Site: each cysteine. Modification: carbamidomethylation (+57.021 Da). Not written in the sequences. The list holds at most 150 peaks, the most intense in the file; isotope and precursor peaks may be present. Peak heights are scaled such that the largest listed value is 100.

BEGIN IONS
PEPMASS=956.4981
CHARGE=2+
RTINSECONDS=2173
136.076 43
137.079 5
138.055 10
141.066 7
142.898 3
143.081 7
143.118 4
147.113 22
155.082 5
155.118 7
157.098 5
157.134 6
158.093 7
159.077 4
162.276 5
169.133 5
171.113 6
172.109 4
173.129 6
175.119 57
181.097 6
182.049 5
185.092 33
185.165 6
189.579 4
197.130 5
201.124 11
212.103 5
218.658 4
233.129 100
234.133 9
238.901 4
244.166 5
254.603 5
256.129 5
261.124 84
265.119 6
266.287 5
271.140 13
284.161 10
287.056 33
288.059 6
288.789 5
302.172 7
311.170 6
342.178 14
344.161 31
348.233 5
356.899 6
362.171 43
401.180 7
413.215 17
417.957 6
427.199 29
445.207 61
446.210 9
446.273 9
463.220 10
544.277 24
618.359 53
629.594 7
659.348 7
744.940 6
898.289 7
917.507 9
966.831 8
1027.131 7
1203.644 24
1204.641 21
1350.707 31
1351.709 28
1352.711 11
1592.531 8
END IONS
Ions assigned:
- 175.12: y1 +R
- 446.27: y4 +ATV
- 618.36: y6 +AT
- 917.51: y9 +LAD
- 1203.64: y12 +GTQ
- 1350.71: y13 +F
- 261.12: b2 +PY
- 362.17: b3 +T
- 463.22: b4 +T
- 158.09: y1-NH3
- 344.16: b3-H2O
- 445.21: b4-H2O
- 544.28: b5-H2O
- 233.13: a2
- 141.07: int. GT-H2O
- 159.08: int. GT
- 173.13: int. TV-CO
- 201.12: int. TV
- 265.12: int. YT
- 284.16: int. TTV-H2O
- 302.17: int. TTV
- 136.08: Imm-Y
- 137.08: Imm-Y 13C
- 234.13: a2 13C
- 446.21: b4-H2O 13C
- 1204.64: y12 13C
- 1351.71: y13 13C
- 1352.71: y13 13C2
Candidate sequences:
1. PYTTVFGTQLADATATVR (confidence 99%)
PTMs: none
Formula: C85H134N22O28
Theoretical neutral mass: 1910.9738 Da
Precursor error: +4.1 ppm
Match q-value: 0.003
Neutral mass: 1910.982 Da
Cleavage: one end was not made by the enzyme
Residues whose order the peaks leave open: P1-Y2, G7-Q9, L10-D12, A13-T14, A15-V17

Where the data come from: Digestion: trypsin. How were the spectra acquired? On Q Exactive, using HCD.